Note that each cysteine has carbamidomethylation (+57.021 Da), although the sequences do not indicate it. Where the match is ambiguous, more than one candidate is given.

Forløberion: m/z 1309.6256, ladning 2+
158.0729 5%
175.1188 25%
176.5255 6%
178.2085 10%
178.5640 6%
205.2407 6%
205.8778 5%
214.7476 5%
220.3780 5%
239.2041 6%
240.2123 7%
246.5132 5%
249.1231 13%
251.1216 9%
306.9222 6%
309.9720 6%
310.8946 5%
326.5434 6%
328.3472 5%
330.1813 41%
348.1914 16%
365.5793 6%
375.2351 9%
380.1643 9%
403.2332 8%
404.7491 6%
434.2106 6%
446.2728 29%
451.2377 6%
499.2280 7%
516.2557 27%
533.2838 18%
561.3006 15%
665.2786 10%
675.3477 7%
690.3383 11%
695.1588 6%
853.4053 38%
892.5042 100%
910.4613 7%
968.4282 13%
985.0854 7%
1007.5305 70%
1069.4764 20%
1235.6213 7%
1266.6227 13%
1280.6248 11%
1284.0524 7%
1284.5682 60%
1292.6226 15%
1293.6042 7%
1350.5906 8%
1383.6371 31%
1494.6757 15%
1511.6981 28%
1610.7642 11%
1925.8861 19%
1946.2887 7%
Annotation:
175.1188,y1
375.2351,y3
446.2728,y4
561.3006,y5
690.3383,y6
853.4053,y7
968.4282,y8
1069.4764,y9
1284.5682,y11
1383.6371,y12
1511.6981,y13
1610.7642,y14
1925.8861,y18
348.1914,b3
1494.6757,y13-NH3
330.1813,b3-H2O
675.3477,b6-H2O
249.1231,internal TF
380.1643,internal TFM
Call: VTFMLTGGSNVQVSQTDYEDATVR, 99%
PTMs: none | Chemical formula: C111H176N30O41S | Precursor error: +1.4 ppm | Bond coverage: 14 of 23 | Protein match: Carboxypeptidase-like regulatory domain-containing protein (Fjoh_2465, A5FH31) | Organism: Flavobacterium johnsoniae | Neutral mass: 2617.237 Da

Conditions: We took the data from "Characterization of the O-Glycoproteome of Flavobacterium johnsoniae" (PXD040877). The sample is from Flavobacterium johnsoniae UW101. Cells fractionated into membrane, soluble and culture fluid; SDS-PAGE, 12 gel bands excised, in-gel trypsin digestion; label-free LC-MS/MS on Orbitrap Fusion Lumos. Sample details: strain: UW101; extract: SDS-PAGE gel bands, trypsin digest. Peptides were generated by digestion with trypsin. Mass spectrometer used: Orbitrap Fusion Lumos.